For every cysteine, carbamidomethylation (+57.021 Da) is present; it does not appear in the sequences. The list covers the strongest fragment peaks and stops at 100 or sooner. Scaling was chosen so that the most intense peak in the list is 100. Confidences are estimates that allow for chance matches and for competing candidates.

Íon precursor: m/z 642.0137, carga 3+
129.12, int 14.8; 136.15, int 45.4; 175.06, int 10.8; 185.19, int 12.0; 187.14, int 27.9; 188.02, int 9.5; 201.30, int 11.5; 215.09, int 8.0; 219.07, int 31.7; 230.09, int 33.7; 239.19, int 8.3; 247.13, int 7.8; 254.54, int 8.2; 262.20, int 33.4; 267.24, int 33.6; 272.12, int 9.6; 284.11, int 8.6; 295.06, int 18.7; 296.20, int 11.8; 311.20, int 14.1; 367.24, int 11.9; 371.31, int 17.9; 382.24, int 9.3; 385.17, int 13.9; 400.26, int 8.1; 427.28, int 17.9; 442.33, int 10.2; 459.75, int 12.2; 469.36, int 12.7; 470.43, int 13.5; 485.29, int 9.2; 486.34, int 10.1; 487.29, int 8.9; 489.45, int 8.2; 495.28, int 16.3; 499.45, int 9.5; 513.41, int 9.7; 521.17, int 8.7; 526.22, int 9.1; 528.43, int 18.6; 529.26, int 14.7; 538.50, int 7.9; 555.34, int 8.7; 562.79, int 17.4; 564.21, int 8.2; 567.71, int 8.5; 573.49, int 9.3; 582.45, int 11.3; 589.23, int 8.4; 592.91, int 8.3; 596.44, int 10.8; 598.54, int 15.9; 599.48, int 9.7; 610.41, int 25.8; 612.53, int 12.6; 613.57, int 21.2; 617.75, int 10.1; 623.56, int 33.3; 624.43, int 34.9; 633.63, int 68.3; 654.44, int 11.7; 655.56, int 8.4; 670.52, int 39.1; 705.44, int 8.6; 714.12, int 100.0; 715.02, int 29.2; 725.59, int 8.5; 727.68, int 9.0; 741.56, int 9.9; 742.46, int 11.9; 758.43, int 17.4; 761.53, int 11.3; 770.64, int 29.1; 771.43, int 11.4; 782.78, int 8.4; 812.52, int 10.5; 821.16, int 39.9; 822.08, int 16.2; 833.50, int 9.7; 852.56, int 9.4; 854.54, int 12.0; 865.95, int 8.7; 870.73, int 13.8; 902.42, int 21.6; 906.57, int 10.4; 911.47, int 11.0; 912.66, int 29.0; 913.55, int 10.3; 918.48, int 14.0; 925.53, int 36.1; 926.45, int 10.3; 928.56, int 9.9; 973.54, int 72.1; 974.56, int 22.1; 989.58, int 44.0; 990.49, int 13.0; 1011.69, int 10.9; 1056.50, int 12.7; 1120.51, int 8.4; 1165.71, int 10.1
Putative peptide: IAVTLSGSAPSAPARPADSR
Conf.: confident
Other possibilities: none in contention
Modifications: none | Explained intensity: 24% | Bond coverage: 11 of 19 | Protein: General transcription factor TFIIB (TFIIB, A0A125YL74) | Neutral mass: 1923.019 Da | Residues the ladder does not order: I1-A2, G7-S8, P10-A12, P13-A14, R15-D18
Ion assignments: y1 at 175.06, b2 at 185.19, y2 at 262.20, b3 at 284.11, b4-H2O at 367.24, b4 at 385.17, b12²⁺ at 528.43, y11²⁺ at 562.79, y12²⁺ at 598.54, b14²⁺ at 612.53, b7-H2O at 624.43, y14²⁺ at 670.52, y15²⁺ at 714.12, y16²⁺ at 770.64, y17²⁺ at 821.16, y18²⁺ at 870.73

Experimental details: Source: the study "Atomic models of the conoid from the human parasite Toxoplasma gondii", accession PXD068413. The sample material stems from Toxoplasma gondii. Digested with trypsin. Acquisition instrument: Orbitrap Eclipse. Fragment m/z values are accurate only to about 0.5.